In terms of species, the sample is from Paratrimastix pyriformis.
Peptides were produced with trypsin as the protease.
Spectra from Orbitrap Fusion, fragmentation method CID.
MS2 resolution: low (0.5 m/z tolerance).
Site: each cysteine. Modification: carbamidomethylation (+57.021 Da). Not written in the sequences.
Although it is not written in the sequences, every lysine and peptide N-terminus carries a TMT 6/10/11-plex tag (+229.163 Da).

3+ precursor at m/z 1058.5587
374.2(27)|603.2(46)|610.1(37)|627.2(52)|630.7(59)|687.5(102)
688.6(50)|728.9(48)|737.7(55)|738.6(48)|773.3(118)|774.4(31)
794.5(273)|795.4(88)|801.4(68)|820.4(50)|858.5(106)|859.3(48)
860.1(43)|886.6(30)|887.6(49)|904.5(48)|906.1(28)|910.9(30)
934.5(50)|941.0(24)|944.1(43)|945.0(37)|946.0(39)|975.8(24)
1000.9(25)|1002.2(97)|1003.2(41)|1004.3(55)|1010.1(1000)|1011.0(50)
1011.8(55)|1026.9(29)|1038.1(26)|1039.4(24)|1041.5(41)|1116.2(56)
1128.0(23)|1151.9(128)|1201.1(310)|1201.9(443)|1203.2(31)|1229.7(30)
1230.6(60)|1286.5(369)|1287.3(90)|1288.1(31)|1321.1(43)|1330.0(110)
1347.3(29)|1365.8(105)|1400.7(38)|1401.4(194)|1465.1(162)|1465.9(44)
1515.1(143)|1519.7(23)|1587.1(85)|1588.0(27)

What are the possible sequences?
#1 SENVKDEITIEGNDIDAVGLSAAQVQ 0.99

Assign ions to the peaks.
374.2 [y3], 603.2 [y6], 630.7 [b7^2], 687.5 [b8^2], 773.3 [y8], 774.4 [y8 13C], 794.5 [b10^2], 887.6 [b12^2], 1002.2 [b14^2], 1041.5 [y11-NH3], 1116.2 [b16^2], 1151.9 [b17^2], 1201.1 [b18^2], 1229.7 [b19^2], 1286.5 [y13], 1330.0 [b21^2], 1465.1 [b24^2]

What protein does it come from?
60S ribosomal protein L9 (PAPYR_7380, A0ABQ8UD58), residues 134 to 159.

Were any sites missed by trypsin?
1 missed, following K5.

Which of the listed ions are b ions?
b7, b8, b10, b12, b14, b16, b17, b18, b19, b21 and b24.